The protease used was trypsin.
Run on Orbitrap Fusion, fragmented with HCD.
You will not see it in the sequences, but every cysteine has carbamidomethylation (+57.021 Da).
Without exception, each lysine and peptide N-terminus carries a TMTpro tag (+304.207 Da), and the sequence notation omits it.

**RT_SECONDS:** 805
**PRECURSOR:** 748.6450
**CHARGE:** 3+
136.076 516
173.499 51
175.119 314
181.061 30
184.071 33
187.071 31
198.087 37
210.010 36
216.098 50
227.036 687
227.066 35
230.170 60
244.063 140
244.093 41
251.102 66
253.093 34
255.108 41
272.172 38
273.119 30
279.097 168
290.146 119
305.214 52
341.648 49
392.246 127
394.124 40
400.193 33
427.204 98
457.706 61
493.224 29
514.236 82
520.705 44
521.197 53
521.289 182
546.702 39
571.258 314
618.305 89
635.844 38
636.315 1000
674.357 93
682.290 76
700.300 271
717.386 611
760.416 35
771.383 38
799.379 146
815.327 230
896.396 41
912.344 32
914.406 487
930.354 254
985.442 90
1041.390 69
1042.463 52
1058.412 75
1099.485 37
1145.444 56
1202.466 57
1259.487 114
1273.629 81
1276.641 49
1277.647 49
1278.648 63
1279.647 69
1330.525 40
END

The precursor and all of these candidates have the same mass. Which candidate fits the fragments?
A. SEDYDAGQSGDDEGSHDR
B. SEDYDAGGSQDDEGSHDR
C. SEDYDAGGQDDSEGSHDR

The answer is B, SEDYDAGGSQDDEGSHDR. Matched fragment ions of the b and y series: 18 for A, 21 for B and 18 for C.

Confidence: 0.99
Annotated peaks: 636.315 [b3], 136.076 [immonium Y], 914.406 [b5], 175.119 [y1], 571.258 [y5], 700.300 [y6], 930.354 [y8], 815.327 [y7], 521.289 [b2], 279.097 [int(DY)], 799.379 [b4], 392.246 [b1], 290.146 [y2], 1259.487 [y12], 427.204 [y3], 985.442 [b6], 618.305 [b3-H2O], 514.236 [y4], 682.290 [y6-H2O], 1058.412 [y9], 1041.390 [y9-NH3], 251.102 [int(DY-CO)], 1202.466 [y11], 1145.444 [y10], 521.197 [y9-NH3(2+)], 1042.463 [b7], 305.214 [intact tag], 216.098 [int(SQ)], 341.648 [y6-H2O(2+)], 520.705 [y9-H2O(2+)], 896.396 [b5-H2O], 244.093 [int(QD)], 394.124 [int(DYD)], 1330.525 [y13], 771.383 [a4], 1099.485 [b8], 198.087 [int(SQ-H2O)], 253.093 [int(HD)], 912.344 [y8-H2O], 187.071 [int(DA)], 273.119 [y2-NH3]